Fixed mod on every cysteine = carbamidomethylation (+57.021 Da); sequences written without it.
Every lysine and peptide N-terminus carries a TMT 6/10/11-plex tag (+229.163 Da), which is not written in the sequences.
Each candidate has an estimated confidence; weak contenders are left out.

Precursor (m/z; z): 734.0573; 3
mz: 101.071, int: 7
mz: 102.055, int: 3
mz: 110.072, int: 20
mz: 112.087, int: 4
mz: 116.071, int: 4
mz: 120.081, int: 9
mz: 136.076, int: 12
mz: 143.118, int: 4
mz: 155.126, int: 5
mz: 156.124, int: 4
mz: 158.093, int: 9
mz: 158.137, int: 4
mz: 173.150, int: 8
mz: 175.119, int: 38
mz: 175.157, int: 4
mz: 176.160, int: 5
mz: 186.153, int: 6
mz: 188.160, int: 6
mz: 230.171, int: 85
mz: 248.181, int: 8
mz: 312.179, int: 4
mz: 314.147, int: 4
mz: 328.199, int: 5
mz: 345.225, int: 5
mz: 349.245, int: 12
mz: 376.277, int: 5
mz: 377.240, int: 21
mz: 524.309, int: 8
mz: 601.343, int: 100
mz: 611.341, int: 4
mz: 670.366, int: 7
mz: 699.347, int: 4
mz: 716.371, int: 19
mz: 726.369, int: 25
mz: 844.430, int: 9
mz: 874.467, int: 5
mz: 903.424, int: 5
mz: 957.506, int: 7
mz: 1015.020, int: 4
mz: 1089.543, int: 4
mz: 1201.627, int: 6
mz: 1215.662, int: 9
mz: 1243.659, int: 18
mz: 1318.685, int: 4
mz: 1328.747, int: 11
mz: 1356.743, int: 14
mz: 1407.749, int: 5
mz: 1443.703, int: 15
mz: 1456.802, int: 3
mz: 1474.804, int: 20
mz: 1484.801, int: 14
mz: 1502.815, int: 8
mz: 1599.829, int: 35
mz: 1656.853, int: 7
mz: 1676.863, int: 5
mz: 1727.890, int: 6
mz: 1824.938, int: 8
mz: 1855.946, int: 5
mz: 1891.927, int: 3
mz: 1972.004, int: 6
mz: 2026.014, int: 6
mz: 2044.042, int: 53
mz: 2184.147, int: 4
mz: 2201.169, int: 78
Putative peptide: FFSDCKIQN[Deamidated]GAQGIR
ID confidence: 0.99
Mods: deamidation on N9; Elemental formula: C91[13C]8H156N24[15N]2O28S; Calculated monoisotopic mass: 2199.1512 Da; Precursor mass error: -0.5 ppm; Explained intensity: 63%; Backbone bonds with an ion: 12 of 14; From protein: Heterogeneous nuclear ribonucleoprotein H (HNRNPH1, P31943); Location: 30-44; Order not fixed by the main ion series: C5-K6, G13-I14
Assigned peaks: y(1) at 175.119 | y(3) at 345.225 | y(6) at 601.343 | y(7) at 716.371 | y(8) at 844.430 | y(9) at 957.506 | y(11) at 1474.804 | y(13) at 1676.863 | b(1) at 377.240 | b(2) at 524.309 | b(3) at 611.341 | b(4) at 726.369 | b(6) at 1243.659 | b(7) at 1356.743 | b(8) at 1484.801 | b(9) at 1599.829 | b(10) at 1656.853 | b(11) at 1727.890 | b(12) at 1855.946 | y(1)-NH3 at 158.093 | y(3)-NH3 at 328.199 | y(7)-NH3 at 699.347 | b(7)-NH3²⁺ at 670.366 | a(1) at 349.245 | a(6) at 1215.662 | a(7) at 1328.747 | a(8) at 1456.802 | internal GAQG at 314.147 | immonium Q at 101.071 | immonium R-NH3 at 112.087 | immonium F at 120.081 | intact tag at 230.171

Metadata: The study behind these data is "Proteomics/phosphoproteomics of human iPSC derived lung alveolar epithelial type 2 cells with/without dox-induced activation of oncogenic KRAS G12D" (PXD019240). Source species: Homo sapiens. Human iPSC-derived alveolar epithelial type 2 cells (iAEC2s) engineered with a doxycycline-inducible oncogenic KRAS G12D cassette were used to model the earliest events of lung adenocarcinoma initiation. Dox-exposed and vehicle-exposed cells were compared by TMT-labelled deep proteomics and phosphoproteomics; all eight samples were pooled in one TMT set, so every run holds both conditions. Conditions of this sample: strain: iPSC line with NKX2-1 GFP and SFTPC tdTomato reporters; material: iPSC-derived alveolar epithelial type 2 cells; genotype: doxycycline-inducible KRAS G12D in AAVS1; extract: whole proteome; tmt mix: doxycycline vs vehicle. Digestion of the proteins employed trypsin. Spectrometer: Q Exactive HF-X. Fragments with a clear isotope pattern were recalculated as singly charged ions.